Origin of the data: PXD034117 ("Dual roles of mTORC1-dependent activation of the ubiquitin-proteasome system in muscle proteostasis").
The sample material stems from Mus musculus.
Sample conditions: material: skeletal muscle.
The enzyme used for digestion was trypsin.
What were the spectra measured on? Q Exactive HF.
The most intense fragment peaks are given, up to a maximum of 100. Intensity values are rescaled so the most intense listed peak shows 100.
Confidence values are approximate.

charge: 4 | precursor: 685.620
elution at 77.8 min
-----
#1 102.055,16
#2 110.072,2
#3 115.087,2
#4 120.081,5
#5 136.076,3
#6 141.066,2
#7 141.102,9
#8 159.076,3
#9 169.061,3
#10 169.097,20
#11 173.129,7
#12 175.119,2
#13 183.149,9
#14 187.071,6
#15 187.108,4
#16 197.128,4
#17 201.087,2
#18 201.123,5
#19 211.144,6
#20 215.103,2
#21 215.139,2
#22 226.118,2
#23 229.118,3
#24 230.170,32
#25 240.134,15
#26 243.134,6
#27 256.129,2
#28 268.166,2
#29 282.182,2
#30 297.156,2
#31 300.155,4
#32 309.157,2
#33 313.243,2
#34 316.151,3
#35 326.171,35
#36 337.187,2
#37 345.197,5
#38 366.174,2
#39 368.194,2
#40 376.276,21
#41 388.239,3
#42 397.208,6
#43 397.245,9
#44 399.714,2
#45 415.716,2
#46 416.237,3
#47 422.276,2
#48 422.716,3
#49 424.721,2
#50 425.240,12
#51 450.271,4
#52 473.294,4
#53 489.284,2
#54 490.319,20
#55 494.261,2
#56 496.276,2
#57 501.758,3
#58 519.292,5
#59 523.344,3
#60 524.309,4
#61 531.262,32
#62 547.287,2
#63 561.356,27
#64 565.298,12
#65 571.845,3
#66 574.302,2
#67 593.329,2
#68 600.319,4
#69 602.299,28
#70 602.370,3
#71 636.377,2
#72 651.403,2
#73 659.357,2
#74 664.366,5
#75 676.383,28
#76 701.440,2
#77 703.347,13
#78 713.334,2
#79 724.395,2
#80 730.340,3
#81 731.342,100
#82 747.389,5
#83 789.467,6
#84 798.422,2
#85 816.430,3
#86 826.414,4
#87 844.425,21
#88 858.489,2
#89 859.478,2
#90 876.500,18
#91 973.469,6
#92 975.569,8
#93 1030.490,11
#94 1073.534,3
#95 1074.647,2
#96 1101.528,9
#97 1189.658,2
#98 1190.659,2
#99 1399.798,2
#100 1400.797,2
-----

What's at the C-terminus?
K = lysine.

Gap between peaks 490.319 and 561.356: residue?
Measured gap 71.037 versus residue mass 71.037: a match to alanine (A).

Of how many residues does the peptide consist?
The peptide is 23 residues long.

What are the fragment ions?
376.276 (y1 +K[TMT6plex]), 490.319 (y2 +N), 561.356 (y3 +A), 676.383 (y4 +D), 789.467 (y5 +L), 876.500 (y6 +S), 975.569 (y7 +V), 1189.658 (y9 +DV), 1399.798 (y11 +PL), 345.197 (b1 +[TMT6plex]-D), 416.237 (b2 +A), 531.262 (b3 +D), 602.299 (b4 +A), 731.342 (b5 +E), 844.425 (b6 +I), 973.469 (b7 +E), 1030.490 (b8 +G), 1101.528 (b9 +A), 473.294 (y2-NH3), 659.357 (y4-NH3), 858.489 (y6-H2O), 859.478 (y6-NH3), 713.334 (b5-H2O), 826.414 (b6-H2O), 388.239 (a2), 574.302 (a4), 703.347 (a5), 816.430 (a6), 1073.534 (a9), 141.102 (internal AP-CO), 159.076 (internal AD-CO), 169.097 (internal AP), 173.129 (internal SL-CO), 183.149 (internal PL-CO), 187.071 (internal AD), 187.108 (internal VS), 201.087 (internal AE), 201.123 (internal SL), 211.144 (internal PL), 215.103 (internal DV), 215.139 (internal EI-CO), 226.118 (internal GAP), 229.118 (internal LD), 240.134 (internal APA), 243.134 (internal EI), 282.182 (internal APL), 297.156 (internal GAPA), 300.155 (internal IEG), 316.151 (internal SLD), 326.171 (internal PLD), 337.187 (internal PAAP), 397.208 (internal APLD), 425.240 (internal PLDV), 450.271 (internal PAAPL), 524.309 (internal PLDVV), 565.298 (internal PAAPLD), 102.055 (E immonium), 230.170 (intact tag), 1190.659 (y9 13C), 1400.797 (y11 13C)

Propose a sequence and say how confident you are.
[TMT6plex]-DADAEIEGAPAAPLDVVSLDANK[TMT6plex] (99%)

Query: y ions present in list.
y1, y2, y3, y4, y5, y6, y7, y9 and y11.